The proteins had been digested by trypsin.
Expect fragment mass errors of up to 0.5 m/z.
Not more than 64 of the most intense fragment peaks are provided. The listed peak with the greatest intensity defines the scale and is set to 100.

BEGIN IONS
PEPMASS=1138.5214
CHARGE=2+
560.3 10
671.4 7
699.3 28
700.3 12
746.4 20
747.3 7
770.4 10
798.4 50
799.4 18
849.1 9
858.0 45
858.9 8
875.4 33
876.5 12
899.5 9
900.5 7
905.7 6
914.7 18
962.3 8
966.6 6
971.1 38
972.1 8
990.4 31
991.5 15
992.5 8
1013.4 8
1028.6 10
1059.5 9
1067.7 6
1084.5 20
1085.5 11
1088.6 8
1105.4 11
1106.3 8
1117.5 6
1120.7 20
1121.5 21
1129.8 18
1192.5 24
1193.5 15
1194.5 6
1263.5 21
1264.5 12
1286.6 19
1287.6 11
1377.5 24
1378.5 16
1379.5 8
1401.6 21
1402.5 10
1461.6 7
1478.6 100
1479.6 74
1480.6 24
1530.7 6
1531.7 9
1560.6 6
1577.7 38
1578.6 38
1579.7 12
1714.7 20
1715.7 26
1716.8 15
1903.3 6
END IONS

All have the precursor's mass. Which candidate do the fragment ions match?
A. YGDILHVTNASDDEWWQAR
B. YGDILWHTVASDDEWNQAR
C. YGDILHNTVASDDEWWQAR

A, which is YGDILHVTNASDDEWWQAR. Tally of matched b and y ions: 26 for A, 9 for B and 22 for C.

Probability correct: 0.99
What each peak is:
560.3: y4
746.4: y5
875.4: y6
990.4: y7
1105.4: y8
1192.5: y9
1263.5: y10
1377.5: y11
1478.6: y12
1577.7: y13
1714.7: y14
858.0: y14 2+
914.7: y15 2+
971.1: y16 2+
1028.6: y17 2+
699.3: b6
798.4: b7
899.5: b8
1013.4: b9
1084.5: b10
1286.6: b12
1401.6: b13
1530.7: b14
1461.6: y12-NH3
1560.6: y13-NH3
671.4: a6
770.4: a7
1129.8: precursor-H2O 2+
700.3: b6 13C
747.3: y5 13C
799.4: b7 13C
876.5: y6 13C
991.5: y7 13C
1085.5: b10 13C
1106.3: y8 13C
1193.5: y9 13C
1264.5: y10 13C
1287.6: b12 13C
1378.5: y11 13C
1402.5: b13 13C
1479.6: y12 13C
1578.6: y13 13C
1715.7: y14 13C